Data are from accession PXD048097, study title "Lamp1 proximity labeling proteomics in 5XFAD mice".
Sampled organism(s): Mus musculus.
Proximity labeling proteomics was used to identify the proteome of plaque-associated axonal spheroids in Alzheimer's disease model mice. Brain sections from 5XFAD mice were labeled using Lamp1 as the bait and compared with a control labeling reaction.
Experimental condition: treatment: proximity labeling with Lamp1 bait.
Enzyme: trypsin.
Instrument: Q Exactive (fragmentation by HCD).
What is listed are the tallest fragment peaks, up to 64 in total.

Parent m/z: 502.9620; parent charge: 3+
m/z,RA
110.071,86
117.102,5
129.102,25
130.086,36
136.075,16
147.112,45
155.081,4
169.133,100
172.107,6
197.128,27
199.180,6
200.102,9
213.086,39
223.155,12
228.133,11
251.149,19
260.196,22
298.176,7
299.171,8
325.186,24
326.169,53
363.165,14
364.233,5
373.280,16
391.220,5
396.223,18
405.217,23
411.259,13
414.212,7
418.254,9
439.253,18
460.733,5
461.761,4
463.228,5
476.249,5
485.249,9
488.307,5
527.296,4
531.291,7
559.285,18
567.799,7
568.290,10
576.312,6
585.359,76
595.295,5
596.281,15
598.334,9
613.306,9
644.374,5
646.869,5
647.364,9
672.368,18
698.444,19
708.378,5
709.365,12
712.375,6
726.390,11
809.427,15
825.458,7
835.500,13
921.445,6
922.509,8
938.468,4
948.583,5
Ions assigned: 147.112 = y1 | 260.196 = y2 | 373.280 = y3 | 488.307 = y4 | 585.359 = y5 | 698.444 = y6 | 835.500 = y7 | 418.254 = y7++ | 948.583 = y8 | 197.128 = b2 | 325.186 = b3 | 396.223 = b4 | 559.285 = b5 | 672.368 = b6 | 809.427 = b7 | 405.217 = b7++ | 922.509 = b8 | 461.761 = b8++ | 567.799 = b10++ | 129.102 = y1-H2O | 130.086 = y1-NH3 | 646.869 = y11-H2O++ | 647.364 = y11-NH3++ | 169.133 = a2 | 531.291 = a5 | 644.374 = a6 | 172.107 = internal QA-CO | 200.102 = internal QA | 213.086 = internal PD | 223.155 = internal LH-CO | 228.133 = internal VQ | 251.149 = internal LH | 299.171 = internal VQA | 326.169 = internal IPD | 363.165 = internal QAY | 364.233 = internal LHI | 414.212 = internal YLH | 439.253 = internal IPDI | 463.228 = internal HIPD | 476.249 = internal QAYL | 485.249 = internal AYLH | 527.296 = internal YLHI | 110.071 = imm. H | 136.075 = imm. Y
Putative peptide: PVQAYLHIPDIIK (secure)
Mods: none | Chemical formula: C72H115N17O18 | Theoretical neutral mass: 1505.8606 Da | Precursor error: +2.4 ppm | Share of listed intensity explained: 85% | Backbone bonds with an ion: 11 of 12 | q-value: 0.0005 | Neutral mass: 1505.864 Da | Specificity: one end was not made by the enzyme